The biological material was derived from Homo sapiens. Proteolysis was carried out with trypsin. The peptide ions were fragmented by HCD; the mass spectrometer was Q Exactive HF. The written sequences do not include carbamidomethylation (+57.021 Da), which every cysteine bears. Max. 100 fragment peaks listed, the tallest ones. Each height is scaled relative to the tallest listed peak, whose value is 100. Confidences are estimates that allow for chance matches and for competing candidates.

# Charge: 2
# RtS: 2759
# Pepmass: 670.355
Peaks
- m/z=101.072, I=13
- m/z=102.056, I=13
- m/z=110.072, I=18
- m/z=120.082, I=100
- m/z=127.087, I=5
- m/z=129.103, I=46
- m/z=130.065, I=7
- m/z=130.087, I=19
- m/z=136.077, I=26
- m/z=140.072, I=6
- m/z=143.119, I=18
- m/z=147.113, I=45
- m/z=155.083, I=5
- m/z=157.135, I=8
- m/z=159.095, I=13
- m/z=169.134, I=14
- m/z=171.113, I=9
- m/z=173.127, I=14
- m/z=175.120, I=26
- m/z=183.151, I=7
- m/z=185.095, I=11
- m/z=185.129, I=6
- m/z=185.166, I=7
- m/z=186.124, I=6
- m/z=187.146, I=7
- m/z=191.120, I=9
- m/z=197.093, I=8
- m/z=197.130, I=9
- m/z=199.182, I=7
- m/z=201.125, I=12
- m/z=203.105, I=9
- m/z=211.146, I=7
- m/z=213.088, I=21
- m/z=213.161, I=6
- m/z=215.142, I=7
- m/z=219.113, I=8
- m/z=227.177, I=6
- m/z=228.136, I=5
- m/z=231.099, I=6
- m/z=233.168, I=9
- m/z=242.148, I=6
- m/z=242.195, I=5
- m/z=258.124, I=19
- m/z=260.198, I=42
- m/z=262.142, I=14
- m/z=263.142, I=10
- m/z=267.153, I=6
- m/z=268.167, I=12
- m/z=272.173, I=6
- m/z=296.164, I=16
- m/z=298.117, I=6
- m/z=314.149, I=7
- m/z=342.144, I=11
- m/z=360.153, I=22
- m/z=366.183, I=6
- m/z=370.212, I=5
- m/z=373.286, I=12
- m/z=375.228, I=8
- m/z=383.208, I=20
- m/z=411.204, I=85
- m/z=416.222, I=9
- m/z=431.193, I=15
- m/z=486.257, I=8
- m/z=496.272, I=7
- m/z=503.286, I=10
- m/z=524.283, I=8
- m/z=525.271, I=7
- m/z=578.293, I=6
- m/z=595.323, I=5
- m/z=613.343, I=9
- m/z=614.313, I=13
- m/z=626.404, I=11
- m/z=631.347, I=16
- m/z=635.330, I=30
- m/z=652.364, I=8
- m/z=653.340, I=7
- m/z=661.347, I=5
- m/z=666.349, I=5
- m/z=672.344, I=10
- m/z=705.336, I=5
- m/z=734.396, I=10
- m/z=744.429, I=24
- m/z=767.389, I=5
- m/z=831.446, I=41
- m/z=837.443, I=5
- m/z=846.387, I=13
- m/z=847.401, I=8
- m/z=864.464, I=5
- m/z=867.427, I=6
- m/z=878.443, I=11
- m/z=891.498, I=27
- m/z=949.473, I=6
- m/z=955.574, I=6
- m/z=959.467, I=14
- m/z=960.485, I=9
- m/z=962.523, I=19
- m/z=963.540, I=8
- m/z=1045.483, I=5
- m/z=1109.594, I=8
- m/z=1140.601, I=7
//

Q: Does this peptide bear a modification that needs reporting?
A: No, none.

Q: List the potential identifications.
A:
1. ETFAFIQQLDK | 0.99

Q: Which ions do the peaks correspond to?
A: Imm-Q (101.072) | a(1) (102.056) | Imm-F (120.082) | y(1)-H2O (129.103) | y(1)-NH3 (130.087) | y(1) (147.113) | a(2) (203.105) | b(2)-H2O (213.088) | b(2) (231.099) | y(2) (262.142) | b(3)-H2O (360.153) | internal FAF (366.183) | internal IQQ (370.212) | y(3) (375.228) | b(4)-H2O (431.193) | y(4)-NH3 (486.257) | y(4) (503.286) | y(5)-H2O (613.343) | y(5)-NH3 (614.313) | y(5) (631.347) | precursor-H2O++ (661.347) | y(6) (744.429) | y(7) (891.498) | y(8) (962.523) | y(9) (1109.594)

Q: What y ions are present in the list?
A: y1, y2, y3, y4, y5, y6, y7, y8 and y9.

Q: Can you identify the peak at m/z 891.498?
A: m/z 891.498 corresponds to y(7), i.e. the last 7 residues (FIQQLDK), charge 1+.

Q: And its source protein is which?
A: Nesprin-2 (SYNE2, Q8WXH0), residues 6019 to 6029.